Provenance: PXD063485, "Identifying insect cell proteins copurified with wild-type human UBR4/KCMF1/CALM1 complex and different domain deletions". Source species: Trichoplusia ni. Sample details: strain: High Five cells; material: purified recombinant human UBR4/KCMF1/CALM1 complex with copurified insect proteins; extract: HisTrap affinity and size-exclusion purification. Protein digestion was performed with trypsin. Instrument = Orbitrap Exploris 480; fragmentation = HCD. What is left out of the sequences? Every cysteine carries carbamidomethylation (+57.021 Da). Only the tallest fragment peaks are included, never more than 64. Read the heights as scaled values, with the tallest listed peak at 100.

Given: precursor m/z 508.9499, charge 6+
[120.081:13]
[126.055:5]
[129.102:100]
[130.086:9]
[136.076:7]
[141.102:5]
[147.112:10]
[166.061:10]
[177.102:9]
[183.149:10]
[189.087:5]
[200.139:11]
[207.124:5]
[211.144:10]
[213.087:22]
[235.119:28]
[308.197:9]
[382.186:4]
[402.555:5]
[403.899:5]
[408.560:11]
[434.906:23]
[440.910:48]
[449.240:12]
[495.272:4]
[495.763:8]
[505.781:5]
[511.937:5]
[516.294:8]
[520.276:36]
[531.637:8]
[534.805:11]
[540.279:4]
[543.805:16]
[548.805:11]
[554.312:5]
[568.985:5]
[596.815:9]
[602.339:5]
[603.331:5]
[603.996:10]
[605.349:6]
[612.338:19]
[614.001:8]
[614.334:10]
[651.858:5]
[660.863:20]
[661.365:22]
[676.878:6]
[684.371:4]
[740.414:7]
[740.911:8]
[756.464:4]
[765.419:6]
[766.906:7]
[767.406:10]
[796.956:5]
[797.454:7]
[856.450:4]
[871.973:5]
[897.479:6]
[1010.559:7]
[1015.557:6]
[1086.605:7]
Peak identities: y1 = 147.112 | y8 = 1015.557 | y9 = 1086.605 | y9^2 = 543.805 | y10^2 = 612.338 | y10^3 = 408.560 | y11^2 = 660.863 | y11^3 = 440.910 | y13^2 = 766.906 | y15^2 = 871.973 | y16^3 = 614.001 | b2 = 200.139 | b6 = 602.339 | b10^2 = 548.805 | b11^2 = 605.349 | b11^3 = 403.899 | y1-H2O = 129.102 | y1-NH3 = 130.086 | y9-H2O^2 = 534.805 | y10-H2O^2 = 603.331 | y11-H2O^2 = 651.858 | int LPP = 308.197 | int PFH = 382.186 | int HIPF = 495.272 | int PAPHI = 516.294 | int PPLPD = 520.276 | immonium F = 120.081 | immonium Y = 136.076 | y16^3 iso1 = 614.334 | y11^2 iso1 = 661.365 | y13^2 iso1 = 767.406
Potential peptides:
* AKPAPHIPFHLPPLPDPHAYIRTPTHK (prob. 0.90)
Modified residues: none
Mass error: -1.7 ppm
Bond coverage: 11 of 26
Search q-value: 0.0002